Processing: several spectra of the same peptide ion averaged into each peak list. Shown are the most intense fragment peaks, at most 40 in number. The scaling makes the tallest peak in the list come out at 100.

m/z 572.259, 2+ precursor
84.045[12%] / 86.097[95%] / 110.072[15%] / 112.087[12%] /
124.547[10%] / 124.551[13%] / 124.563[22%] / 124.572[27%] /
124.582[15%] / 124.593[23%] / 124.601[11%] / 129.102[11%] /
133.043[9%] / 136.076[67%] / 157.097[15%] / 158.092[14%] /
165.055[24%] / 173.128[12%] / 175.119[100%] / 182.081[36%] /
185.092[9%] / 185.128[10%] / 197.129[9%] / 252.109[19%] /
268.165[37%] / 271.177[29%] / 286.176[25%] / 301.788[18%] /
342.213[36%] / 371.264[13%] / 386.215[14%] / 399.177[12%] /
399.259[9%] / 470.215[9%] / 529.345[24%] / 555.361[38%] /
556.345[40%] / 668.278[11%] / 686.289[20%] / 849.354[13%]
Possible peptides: {"NHFASEYIY": "99%"}
Formula: C54H70N12O16 | Calculated monoisotopic mass: 1142.5033 Da | Protein's organism: Escherichia coli
Interpreted peaks:
84.045 → imm E-H2O
86.097 → imm L/I
110.072 → imm H
136.076 → imm Y
182.081 → y1
252.109 → b2
399.177 → b3
470.215 → b4
668.278 → b6-H2O
686.289 → b6
849.354 → b7

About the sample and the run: The origin of the sample is Escherichia coli. Method used for fragmentation: HCD.